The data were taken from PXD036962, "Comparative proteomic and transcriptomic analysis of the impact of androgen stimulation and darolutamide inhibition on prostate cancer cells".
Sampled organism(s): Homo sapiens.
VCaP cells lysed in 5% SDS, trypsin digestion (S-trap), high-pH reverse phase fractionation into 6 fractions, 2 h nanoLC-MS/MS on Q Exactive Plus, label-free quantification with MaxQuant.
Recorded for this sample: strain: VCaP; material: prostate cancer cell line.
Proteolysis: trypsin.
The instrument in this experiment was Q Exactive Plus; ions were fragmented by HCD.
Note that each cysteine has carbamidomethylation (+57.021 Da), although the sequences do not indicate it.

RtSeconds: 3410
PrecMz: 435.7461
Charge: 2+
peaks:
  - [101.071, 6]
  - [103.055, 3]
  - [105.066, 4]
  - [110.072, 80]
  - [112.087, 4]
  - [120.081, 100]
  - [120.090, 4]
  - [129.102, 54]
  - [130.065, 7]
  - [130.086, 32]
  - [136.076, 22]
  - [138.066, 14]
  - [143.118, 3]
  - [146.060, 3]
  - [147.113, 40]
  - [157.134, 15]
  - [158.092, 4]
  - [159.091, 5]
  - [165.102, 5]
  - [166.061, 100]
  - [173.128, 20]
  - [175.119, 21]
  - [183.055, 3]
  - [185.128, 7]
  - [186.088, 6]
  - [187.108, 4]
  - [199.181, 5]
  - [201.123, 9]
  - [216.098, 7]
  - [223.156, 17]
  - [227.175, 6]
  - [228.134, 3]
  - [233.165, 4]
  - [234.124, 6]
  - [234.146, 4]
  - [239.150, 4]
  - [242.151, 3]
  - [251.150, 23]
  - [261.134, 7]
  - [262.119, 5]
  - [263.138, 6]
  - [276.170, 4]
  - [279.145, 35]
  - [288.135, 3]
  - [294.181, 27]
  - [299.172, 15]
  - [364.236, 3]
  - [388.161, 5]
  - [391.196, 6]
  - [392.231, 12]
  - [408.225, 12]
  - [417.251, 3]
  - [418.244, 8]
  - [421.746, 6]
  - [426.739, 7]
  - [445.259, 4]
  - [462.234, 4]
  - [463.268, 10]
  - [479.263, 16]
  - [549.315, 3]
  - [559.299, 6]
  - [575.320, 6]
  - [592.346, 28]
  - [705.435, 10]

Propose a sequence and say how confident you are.
[Formyl]-HILANFK, fairly high

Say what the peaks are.
110.072 imm. H
120.081 imm. F
129.102 y1-H2O
130.086 y1-NH3
138.066 a1
147.113 y1
157.134 int LA-CO
158.092 int AN-CO
166.061 b1
185.128 int LA
186.088 int AN
199.181 int IL-CO
227.175 int IL
234.124 int NF-CO
251.150 a2
261.134 b2-H2O
262.119 int NF
276.170 y2-H2O
279.145 b2
294.181 y2
299.172 int LAN
364.236 a3
391.196 y3-NH3
392.231 b3
408.225 y3
426.739 p-H2O 2+
445.259 b4-H2O
462.234 y4-NH3
463.268 b4
479.263 y4
559.299 b5-H2O
575.320 y5-NH3
592.346 y5
705.435 y6

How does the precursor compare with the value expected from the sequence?
Since the calculated m/z is 435.7452, the error works out to +2.0 ppm.

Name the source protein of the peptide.
Translationally-controlled tumor protein (TPT1, P13693), residues 124 to 130; the same sequence is also encoded elsewhere (other genes: 1).

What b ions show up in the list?
b1, b2, b3 and b4.